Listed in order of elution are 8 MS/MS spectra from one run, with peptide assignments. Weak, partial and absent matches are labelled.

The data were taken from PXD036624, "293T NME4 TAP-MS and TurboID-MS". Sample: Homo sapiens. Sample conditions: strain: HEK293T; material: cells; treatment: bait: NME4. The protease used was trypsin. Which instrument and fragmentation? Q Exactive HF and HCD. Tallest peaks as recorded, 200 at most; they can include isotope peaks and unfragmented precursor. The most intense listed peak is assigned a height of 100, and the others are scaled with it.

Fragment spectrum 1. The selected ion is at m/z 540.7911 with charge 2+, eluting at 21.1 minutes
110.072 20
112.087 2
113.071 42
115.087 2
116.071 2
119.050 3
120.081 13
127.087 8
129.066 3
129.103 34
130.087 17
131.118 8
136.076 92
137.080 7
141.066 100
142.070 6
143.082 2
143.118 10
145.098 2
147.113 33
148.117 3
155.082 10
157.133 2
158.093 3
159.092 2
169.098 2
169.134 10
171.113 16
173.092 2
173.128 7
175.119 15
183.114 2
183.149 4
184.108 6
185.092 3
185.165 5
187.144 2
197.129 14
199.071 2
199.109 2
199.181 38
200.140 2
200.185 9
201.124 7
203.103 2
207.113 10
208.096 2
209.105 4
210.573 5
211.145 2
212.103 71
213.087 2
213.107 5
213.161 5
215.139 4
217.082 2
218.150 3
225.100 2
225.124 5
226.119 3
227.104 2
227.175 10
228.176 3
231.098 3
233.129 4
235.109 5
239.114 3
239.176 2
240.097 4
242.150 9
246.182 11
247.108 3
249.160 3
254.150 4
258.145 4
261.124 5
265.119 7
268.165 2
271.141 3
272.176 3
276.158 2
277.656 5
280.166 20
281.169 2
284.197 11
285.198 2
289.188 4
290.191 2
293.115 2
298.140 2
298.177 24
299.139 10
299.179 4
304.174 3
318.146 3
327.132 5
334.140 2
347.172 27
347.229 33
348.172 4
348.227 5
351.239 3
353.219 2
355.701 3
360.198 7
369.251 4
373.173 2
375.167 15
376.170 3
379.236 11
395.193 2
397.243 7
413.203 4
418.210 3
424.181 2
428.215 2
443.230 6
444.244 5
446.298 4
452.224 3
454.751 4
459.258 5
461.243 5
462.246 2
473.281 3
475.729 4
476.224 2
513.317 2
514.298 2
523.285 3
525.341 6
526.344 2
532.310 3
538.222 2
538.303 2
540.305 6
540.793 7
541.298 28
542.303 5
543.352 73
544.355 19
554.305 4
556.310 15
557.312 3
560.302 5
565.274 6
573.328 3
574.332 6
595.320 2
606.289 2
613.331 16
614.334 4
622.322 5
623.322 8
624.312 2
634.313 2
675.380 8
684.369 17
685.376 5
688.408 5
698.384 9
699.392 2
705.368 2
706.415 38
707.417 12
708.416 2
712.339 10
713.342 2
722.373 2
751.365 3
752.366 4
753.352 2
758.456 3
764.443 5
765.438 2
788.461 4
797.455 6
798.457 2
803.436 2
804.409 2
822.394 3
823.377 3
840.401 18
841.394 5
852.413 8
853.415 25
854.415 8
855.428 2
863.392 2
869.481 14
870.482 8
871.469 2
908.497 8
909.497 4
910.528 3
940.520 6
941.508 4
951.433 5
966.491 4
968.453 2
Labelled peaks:
113.071,a2
129.066,internal GA
129.103,y1-H2O
130.087,y1-NH3
136.076,imm. Y
137.080,imm. Y 13C
141.066,b2
142.070,b2 13C
147.113,y1
148.117,y1 13C
169.134,internal PV-CO
173.128,internal VT-CO
183.114,internal VT-H2O
184.108,a3
197.129,internal PV
201.124,internal VT
207.113,internal AY-CO
212.103,b3
213.107,b3 13C
233.129,internal YP-CO
235.109,internal AY
246.182,y2
261.124,internal YP
272.176,y5^2+
280.166,internal PVT-H2O
281.169,internal PVT-H2O 13C
298.177,internal PVT
299.139,internal YY-CO
299.179,internal PVT 13C
327.132,internal YY
347.172,a4
347.229,y3
348.172,a4 13C
375.167,b4
376.170,b4 13C
397.243,internal PVTV
446.298,y4
461.243,internal YPVT
462.246,internal YPVT 13C
525.341,y5-H2O
526.344,y5-H2O 13C
540.793,precursor^2+
543.352,y5
544.355,y5 13C
688.408,y6-H2O
706.415,y6
707.417,y6 13C
708.416,y6 13C2
869.481,y7
870.482,y7 13C
940.520,y8
What it could be: {"[Delta:H(2)C(2)]-GGAYYPVTVK": 0.90}
Modified residues: an acetaldehyde adduct on the N-terminus; Theoretical neutral mass: 1079.5651 Da; Share of listed intensity explained: 53%; Organism: Homo sapiens

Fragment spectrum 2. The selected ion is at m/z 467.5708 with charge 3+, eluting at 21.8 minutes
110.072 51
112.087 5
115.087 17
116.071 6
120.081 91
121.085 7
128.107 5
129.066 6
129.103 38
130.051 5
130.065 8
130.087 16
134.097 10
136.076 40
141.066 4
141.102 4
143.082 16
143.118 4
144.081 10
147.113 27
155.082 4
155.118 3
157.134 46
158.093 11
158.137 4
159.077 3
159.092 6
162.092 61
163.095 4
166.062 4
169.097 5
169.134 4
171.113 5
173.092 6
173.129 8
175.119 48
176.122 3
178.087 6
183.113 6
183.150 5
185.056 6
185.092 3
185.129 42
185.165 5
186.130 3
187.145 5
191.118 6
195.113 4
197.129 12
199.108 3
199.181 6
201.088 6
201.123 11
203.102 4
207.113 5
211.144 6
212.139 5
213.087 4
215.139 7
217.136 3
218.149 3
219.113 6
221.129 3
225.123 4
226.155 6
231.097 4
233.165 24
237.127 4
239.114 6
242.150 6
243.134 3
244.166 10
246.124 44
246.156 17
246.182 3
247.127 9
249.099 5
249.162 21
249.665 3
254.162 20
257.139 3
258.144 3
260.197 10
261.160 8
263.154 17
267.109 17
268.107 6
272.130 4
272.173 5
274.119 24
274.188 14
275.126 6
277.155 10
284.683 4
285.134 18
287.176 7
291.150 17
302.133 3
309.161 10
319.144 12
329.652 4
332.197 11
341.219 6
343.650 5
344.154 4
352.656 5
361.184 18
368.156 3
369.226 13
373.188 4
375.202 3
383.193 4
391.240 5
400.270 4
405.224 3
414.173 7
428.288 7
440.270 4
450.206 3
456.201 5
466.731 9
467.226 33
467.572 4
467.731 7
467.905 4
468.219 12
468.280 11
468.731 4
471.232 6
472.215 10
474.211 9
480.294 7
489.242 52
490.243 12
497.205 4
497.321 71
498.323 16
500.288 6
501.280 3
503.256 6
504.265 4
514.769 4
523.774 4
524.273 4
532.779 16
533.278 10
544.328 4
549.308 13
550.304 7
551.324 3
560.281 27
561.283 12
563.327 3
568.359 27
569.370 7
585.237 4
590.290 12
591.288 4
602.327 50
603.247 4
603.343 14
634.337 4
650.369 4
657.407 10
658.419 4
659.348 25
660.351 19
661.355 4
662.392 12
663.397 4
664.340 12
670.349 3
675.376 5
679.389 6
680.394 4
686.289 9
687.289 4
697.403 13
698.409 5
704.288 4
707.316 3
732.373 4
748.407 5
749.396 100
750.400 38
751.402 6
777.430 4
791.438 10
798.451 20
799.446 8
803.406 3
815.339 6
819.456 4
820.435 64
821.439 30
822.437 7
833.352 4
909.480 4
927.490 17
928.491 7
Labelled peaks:
110.072,imm. H
112.087,imm. R-NH3
120.081,imm. F
121.085,imm. F 13C
129.103,y1-H2O
130.087,y1-NH3
147.113,y1
162.092,a1
163.095,a1 13C
226.155,y2-H2O
244.166,y2
249.162,y4^2+
249.665,y4^2+ 13C
284.683,y5^2+
302.133,b4^2+
309.161,a2
319.144,b2-H2O
343.650,b5-H2O^2+
344.154,b5-H2O^2+ 13C
352.656,b5^2+
368.156,internal HET
400.270,y3
456.201,b3-H2O
467.572,precursor^3+
467.905,precursor^3+ 13C
474.211,b3
480.294,y4-NH3
497.321,y4
498.323,y4 13C
523.774,y9-H2O^2+
524.273,y9-NH3^2+
532.779,y9^2+
533.278,y9^2+ 13C
551.324,y5-NH3
568.359,y5
679.389,y6-H2O
680.394,y6-H2O 13C
686.289,b5-H2O
687.289,b5-H2O 13C
697.403,y6
698.409,y6 13C
798.451,y7
815.339,b6-H2O
833.352,b6
909.480,y8-H2O
927.490,y8
928.491,y8 13C
What it could be: {"[Acetyl]-FFHETEAPRPK": 0.65}

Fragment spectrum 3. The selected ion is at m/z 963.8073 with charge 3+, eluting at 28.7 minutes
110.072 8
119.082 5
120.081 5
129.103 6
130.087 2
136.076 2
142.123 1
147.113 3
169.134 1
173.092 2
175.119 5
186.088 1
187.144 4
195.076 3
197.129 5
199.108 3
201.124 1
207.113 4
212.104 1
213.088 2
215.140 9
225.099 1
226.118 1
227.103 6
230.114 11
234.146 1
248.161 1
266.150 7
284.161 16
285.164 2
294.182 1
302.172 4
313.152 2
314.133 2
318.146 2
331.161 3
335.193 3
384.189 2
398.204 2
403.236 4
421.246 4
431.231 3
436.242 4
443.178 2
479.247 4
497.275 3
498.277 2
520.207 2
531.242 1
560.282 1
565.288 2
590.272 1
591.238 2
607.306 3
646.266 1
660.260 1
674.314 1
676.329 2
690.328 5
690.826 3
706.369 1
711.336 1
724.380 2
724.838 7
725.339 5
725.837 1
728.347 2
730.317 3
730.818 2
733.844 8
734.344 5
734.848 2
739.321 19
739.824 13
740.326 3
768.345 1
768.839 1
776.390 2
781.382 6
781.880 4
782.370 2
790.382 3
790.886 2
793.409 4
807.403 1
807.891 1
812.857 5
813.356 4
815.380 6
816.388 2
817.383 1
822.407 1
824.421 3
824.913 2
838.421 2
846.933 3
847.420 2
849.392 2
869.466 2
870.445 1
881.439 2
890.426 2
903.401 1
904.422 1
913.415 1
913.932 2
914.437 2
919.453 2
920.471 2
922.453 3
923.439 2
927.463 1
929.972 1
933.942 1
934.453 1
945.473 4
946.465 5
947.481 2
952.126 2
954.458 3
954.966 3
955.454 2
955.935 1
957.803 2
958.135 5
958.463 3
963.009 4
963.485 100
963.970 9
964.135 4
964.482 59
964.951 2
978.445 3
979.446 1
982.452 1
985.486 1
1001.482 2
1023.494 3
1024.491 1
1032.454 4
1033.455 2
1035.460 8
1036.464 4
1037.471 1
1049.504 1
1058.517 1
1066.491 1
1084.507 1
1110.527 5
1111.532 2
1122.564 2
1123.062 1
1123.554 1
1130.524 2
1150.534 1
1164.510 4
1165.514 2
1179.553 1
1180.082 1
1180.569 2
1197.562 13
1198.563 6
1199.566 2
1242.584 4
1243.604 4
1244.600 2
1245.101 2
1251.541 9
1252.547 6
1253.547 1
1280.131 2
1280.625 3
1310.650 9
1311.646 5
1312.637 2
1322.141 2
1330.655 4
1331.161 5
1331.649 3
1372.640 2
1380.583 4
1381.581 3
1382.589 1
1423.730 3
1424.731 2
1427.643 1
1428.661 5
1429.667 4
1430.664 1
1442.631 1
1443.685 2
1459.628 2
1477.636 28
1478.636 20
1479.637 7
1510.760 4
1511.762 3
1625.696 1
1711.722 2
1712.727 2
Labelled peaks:
110.072,imm. H
129.103,y1-H2O
130.087,y1-NH3
147.113,y1
212.104,b2-H2O
213.088,b2-NH3
230.114,b2
234.146,y2
313.152,b3-H2O
314.133,b3-NH3
331.161,b3
335.193,y3
384.189,b4-H2O
479.247,y5
531.242,b5
590.272,y6-NH3
607.306,y6
646.266,b6
690.328,b12^2+
690.826,b12^2+ 13C
706.369,y7
724.838,b13-H2O^2+
725.339,b13-H2O^2+ 13C
725.837,b13-H2O^2+ 13C2
733.844,b13^2+
734.344,b13^2+ 13C
734.848,b13^2+ 13C2
776.390,y8-NH3
781.382,b14-H2O^2+
781.880,b14-H2O^2+ 13C
790.382,b14^2+
790.886,b14^2+ 13C
793.409,y8
824.421,y16^2+
838.421,b15-NH3^2+
846.933,b15^2+
881.439,b16-H2O^2+
903.401,b8
920.471,y18-H2O^2+
922.453,y9
957.803,precursor-H2O^3+
958.135,precursor-NH3^3+
958.463,precursor-NH3^3+ 13C
985.486,y19-NH3^2+
1023.494,y10
1024.491,y10 13C
1032.454,b9
1033.455,b9 13C
1049.504,y20-H2O^2+
1058.517,y20^2+
1110.527,y11
1111.532,y11 13C
1122.564,y21^2+
1123.062,y21^2+ 13C
1123.554,y21^2+ 13C2
1179.553,y12-H2O
1180.082,y22^2+
1197.562,y12
1198.563,y12 13C
1199.566,y12 13C2
1242.584,b11
1280.131,y24^2+
1280.625,y24^2+ 13C
1310.650,y13
1311.646,y13 13C
1322.141,y25-NH3^2+
1330.655,y25^2+
1331.161,y25^2+ 13C
1423.730,y14
1424.731,y14 13C
1510.760,y15
1511.762,y15 13C
What it could be: {"TQTAEDKEEPLHSIISSTESVQGSTSK": 0.99}
Modified residues: none; Theoretical neutral mass: 2888.3887 Da; Share of listed intensity explained: 29%; Organism: Homo sapiens; Specificity: one end was not made by the enzyme

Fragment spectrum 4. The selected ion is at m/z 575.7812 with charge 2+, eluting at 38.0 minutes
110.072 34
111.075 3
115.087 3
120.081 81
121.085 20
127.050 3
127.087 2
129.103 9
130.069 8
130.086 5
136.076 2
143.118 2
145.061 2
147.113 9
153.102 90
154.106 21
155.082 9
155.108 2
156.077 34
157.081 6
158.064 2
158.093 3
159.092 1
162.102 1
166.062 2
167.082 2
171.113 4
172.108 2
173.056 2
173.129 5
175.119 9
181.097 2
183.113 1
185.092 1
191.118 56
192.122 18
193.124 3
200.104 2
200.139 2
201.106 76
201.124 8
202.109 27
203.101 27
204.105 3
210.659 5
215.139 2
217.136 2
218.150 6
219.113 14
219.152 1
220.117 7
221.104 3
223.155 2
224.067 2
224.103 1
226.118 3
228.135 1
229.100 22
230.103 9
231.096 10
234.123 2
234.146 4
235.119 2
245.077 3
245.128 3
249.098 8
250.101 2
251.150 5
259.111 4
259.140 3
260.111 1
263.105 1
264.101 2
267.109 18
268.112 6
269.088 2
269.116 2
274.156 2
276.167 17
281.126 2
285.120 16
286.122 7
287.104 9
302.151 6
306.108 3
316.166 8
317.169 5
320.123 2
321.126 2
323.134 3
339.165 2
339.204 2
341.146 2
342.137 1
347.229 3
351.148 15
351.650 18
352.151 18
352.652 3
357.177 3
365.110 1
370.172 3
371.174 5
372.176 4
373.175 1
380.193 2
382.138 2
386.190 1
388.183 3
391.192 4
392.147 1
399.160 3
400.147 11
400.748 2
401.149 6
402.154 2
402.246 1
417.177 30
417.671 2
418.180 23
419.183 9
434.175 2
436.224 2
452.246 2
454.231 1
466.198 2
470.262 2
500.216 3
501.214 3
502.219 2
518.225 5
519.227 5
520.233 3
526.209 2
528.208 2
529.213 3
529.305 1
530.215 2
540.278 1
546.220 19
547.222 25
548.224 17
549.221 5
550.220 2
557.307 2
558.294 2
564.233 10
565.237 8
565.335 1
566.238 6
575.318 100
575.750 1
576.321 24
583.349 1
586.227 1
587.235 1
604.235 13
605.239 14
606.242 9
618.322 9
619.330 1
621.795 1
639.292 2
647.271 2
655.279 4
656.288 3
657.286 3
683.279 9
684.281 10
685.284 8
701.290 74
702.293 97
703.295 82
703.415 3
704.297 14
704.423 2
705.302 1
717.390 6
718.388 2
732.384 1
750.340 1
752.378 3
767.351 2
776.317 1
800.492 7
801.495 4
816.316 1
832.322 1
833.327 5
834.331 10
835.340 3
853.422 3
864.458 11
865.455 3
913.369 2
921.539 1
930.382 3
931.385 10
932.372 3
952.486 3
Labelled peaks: no ion series assigned
What it could be: not identified

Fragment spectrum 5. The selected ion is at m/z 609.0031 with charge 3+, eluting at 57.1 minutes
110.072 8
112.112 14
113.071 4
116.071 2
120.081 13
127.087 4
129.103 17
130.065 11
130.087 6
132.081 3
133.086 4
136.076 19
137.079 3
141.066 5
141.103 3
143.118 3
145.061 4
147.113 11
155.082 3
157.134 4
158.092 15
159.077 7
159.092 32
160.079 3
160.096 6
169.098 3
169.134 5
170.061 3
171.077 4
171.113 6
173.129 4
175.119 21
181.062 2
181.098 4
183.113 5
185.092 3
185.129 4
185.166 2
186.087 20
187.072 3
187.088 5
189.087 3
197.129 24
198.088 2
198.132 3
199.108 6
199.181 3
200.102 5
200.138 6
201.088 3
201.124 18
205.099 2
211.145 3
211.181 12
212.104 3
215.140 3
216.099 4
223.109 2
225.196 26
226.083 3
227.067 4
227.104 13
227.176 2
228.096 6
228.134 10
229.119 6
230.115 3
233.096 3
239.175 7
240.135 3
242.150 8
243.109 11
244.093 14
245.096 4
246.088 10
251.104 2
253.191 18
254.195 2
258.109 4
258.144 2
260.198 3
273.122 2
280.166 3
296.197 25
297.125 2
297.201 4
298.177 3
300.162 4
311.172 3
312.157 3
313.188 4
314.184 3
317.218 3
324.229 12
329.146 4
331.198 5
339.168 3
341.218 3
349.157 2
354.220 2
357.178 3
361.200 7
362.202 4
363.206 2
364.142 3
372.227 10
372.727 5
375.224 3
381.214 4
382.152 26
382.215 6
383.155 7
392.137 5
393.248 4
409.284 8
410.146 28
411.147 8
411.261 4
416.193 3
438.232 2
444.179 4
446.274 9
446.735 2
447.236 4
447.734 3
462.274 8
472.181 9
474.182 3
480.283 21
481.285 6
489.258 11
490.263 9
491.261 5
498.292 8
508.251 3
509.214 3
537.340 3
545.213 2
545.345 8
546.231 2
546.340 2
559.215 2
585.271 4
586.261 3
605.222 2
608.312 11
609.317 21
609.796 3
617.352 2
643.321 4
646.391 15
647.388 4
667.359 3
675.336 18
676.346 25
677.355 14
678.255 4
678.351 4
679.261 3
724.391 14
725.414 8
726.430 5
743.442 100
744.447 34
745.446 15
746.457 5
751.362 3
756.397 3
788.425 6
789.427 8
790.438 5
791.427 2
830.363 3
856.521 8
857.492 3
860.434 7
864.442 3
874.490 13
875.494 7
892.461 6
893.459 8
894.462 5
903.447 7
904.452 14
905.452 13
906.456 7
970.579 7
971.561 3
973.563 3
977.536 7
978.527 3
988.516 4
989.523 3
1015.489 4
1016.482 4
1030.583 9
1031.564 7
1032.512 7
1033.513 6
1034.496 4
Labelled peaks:
112.112,a1
158.092,y1-NH3
175.119,y1
225.196,a2
240.135,internal VSA-H2O
253.191,b2
254.195,b2 13C
258.144,internal VSA
280.166,internal PTV-H2O
298.177,internal PTV
324.229,b3
372.227,y7^2+
372.727,y7^2+ 13C
393.248,b4-H2O
411.261,b4
446.274,y4
480.283,b5-H2O
481.285,b5-H2O 13C
498.292,b5
545.345,y5
585.271,internal PEMNL
646.391,y6
647.388,y6 13C
724.391,b7
743.442,y7
744.447,y7 13C
745.446,y7 13C2
856.521,y8
970.579,y9
What it could be: {"[Delta:H(2)C(2)]-IIASSPEMNLPTVSALR": 0.90}
Modified residues: an acetaldehyde adduct on the N-terminus; Theoretical neutral mass: 1823.9815 Da; Share of listed intensity explained: 27%; Organism: Homo sapiens

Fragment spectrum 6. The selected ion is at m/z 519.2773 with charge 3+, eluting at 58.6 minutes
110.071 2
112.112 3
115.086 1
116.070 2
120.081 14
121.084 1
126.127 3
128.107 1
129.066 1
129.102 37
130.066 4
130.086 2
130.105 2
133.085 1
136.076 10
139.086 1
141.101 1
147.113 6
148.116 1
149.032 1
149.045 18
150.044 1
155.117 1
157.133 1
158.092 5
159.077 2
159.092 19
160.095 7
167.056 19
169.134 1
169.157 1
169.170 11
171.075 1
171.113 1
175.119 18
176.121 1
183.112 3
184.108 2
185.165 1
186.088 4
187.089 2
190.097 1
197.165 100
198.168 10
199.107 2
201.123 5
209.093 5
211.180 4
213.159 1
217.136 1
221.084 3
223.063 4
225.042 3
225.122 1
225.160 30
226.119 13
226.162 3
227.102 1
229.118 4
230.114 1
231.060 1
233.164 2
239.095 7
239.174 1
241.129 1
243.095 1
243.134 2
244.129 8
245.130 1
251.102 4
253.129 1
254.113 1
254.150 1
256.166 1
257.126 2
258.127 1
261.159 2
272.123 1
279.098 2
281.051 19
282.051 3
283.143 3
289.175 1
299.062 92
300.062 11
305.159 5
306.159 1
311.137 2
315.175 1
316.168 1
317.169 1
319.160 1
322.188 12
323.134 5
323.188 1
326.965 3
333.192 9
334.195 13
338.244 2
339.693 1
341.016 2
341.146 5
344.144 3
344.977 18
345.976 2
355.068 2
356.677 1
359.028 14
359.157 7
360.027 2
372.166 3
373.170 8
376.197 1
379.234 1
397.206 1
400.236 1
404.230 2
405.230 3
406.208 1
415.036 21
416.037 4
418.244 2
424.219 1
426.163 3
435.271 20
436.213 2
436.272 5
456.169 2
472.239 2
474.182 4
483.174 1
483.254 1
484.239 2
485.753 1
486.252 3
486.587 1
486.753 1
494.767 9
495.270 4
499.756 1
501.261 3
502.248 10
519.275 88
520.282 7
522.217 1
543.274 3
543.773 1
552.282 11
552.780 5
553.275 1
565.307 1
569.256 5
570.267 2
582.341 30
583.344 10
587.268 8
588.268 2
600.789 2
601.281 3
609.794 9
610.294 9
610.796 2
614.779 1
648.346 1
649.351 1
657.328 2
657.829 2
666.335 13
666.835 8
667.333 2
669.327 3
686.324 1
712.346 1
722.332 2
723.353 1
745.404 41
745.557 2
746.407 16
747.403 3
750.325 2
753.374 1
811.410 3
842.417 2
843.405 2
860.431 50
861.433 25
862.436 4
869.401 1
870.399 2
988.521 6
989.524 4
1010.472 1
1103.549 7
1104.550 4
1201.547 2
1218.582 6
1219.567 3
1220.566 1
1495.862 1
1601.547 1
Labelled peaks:
120.081,imm. F
121.084,imm. F 13C
136.076,imm. Y
158.092,y1-NH3
175.119,y1
176.121,y1 13C
185.165,internal VL-CO
197.165,a2
198.168,a2 13C
201.123,internal LD-CO
213.159,internal VL
225.160,b2
226.162,b2 13C
229.118,internal LD
231.060,internal DD
233.164,internal FL-CO
244.129,internal DK
251.102,internal DY-CO
261.159,internal FL
279.098,internal DY
283.143,internal YF-CO
305.159,y2-NH3
311.137,internal YF
322.188,y2
338.244,b3
339.693,b6-H2O^2+
344.144,internal LDD
359.157,internal DDK
397.206,b7-H2O^2+
418.244,y3-NH3
426.163,internal DYF
435.271,y3
436.272,y3 13C
472.239,internal LDDK
474.182,internal DDKD
486.252,y7-NH3^2+
486.753,y7-NH3^2+ 13C
494.767,y7^2+
495.270,y7^2+ 13C
519.275,precursor^3+
522.217,internal DKDY
543.274,y8-H2O^2+
543.773,y8-H2O^2+ 13C
552.282,y8^2+
552.780,y8^2+ 13C
582.341,y4
583.344,y4 13C
600.789,y9-H2O^2+
601.281,y9-NH3^2+
609.794,y9^2+
610.294,y9^2+ 13C
610.796,y9^2+ 13C2
657.328,y10-H2O^2+
657.829,y10-H2O^2+ 13C
666.335,y10^2+
666.835,y10^2+ 13C
667.333,y10^2+ 13C2
745.404,y5
746.407,y5 13C
842.417,y6-H2O
843.405,y6-NH3
860.431,y6
861.433,y6 13C
862.436,y6 13C2
988.521,y7
989.524,y7 13C
1103.549,y8
1104.550,y8 13C
1201.547,y9-NH3
1218.582,y9
What it could be: {"[Delta:H(2)C(2)]-VVLDDKDYFLFR": 0.85}
Modified residues: an acetaldehyde adduct on the N-terminus; Theoretical neutral mass: 1554.8082 Da; Share of listed intensity explained: 55%; Organism: Homo sapiens

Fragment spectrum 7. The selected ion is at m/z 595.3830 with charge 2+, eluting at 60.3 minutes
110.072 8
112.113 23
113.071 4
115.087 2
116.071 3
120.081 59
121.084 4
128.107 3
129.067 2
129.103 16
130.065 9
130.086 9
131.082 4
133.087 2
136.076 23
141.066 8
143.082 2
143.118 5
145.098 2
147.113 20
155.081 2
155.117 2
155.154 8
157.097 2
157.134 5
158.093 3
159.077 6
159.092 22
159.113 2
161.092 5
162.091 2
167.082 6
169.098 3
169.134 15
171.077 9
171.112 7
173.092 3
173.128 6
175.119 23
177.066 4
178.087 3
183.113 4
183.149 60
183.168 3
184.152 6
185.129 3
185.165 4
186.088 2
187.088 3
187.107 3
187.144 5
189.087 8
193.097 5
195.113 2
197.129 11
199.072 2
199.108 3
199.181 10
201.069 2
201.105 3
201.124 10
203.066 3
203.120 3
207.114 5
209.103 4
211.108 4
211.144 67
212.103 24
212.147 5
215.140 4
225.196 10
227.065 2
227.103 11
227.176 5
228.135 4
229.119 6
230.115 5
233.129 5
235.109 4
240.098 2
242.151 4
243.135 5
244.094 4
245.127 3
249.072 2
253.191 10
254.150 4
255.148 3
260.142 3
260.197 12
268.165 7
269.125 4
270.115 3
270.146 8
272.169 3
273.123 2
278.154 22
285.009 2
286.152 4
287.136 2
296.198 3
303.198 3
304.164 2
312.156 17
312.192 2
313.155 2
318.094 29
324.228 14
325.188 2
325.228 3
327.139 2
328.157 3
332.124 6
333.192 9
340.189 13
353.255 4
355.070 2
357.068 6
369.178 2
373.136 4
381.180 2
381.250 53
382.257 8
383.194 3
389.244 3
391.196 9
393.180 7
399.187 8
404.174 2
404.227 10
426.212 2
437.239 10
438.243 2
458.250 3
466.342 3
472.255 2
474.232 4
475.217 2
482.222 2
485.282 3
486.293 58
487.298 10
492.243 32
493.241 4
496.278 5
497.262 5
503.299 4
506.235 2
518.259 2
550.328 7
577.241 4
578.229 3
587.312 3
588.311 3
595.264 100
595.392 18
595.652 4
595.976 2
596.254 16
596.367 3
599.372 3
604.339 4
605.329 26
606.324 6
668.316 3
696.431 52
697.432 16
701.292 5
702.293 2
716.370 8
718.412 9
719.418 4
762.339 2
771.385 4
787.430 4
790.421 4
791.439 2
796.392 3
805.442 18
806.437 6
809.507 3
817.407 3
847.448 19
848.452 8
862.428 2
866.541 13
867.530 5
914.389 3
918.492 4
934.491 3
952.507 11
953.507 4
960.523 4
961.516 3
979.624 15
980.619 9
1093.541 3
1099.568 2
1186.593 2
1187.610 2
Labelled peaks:
112.113,a1
129.103,y1-H2O
130.086,y1-NH3
147.113,y1
183.149,a2
184.152,a2 13C
211.144,b2
212.147,b2 13C
242.151,internal ALG
260.197,y2
268.165,internal GIP
324.228,b3
325.228,b3 13C
340.189,internal LPE
353.255,a4
381.250,b4
382.257,b4 13C
389.244,y3
437.239,internal PLPE
438.243,internal PLPE 13C
486.293,y4
487.298,y4 13C
550.328,internal PLPEI
599.372,y5
696.431,y6
697.432,y6 13C
809.507,y7
866.541,y8
979.624,y9
980.619,y9 13C
What it could be: {"[Delta:H(2)C(2)]-IALGIPLPEIK": 0.90}
Modified residues: an acetaldehyde adduct on the N-terminus; Theoretical neutral mass: 1188.7482 Da; Share of listed intensity explained: 32%; Organism: Homo sapiens

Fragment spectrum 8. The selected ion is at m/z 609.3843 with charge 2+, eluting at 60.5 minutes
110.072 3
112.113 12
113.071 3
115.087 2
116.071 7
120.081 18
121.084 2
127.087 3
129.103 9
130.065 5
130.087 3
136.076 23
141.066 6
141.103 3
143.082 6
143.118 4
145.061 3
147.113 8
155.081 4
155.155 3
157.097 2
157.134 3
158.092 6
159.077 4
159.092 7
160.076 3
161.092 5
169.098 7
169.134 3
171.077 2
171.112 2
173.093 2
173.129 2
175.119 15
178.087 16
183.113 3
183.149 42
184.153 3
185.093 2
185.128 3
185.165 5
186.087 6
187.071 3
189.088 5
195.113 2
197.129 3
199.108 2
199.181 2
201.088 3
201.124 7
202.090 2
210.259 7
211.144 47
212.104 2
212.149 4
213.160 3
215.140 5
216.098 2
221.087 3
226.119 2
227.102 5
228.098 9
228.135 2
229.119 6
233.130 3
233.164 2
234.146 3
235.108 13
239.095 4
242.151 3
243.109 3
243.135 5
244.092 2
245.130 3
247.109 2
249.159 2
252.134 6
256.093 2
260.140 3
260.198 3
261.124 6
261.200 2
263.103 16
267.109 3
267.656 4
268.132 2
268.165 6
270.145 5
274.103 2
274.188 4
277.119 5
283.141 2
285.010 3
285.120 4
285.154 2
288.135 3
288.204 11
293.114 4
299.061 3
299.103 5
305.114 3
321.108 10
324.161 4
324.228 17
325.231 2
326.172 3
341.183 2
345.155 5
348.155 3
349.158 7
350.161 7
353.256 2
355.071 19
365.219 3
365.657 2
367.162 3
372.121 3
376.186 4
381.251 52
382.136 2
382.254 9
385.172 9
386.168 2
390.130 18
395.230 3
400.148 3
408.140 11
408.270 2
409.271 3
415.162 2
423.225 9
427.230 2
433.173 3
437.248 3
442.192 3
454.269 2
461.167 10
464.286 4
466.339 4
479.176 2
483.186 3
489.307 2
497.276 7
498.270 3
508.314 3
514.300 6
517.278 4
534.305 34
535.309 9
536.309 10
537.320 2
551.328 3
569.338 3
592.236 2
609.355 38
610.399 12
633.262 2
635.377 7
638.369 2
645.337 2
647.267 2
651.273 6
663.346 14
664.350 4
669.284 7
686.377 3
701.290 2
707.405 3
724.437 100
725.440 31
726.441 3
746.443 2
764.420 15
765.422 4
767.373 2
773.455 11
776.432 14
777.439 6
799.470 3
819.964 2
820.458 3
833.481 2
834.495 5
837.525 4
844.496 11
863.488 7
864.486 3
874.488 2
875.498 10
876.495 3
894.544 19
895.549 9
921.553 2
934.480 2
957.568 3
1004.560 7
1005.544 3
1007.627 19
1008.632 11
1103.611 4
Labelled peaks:
112.113,a1
158.092,y1-NH3
175.119,y1
183.149,a2
184.153,a2 13C
211.144,b2
212.149,b2 13C
242.151,internal ALG
268.165,internal GIP
288.204,y2
324.228,b3
325.231,b3 13C
353.256,a4
381.251,b4
382.254,b4 13C
497.276,y4-NH3
514.300,y4
707.405,y6-NH3
724.437,y6
725.440,y6 13C
726.441,y6 13C2
837.525,y7
894.544,y8
895.549,y8 13C
1007.627,y9
1008.632,y9 13C
What it could be: {"[Delta:H(2)C(2)]-LALGIPLPELR": 0.90}
Modified residues: an acetaldehyde adduct on the N-terminus; Theoretical neutral mass: 1216.7543 Da; Share of listed intensity explained: 33%; Organism: Homo sapiens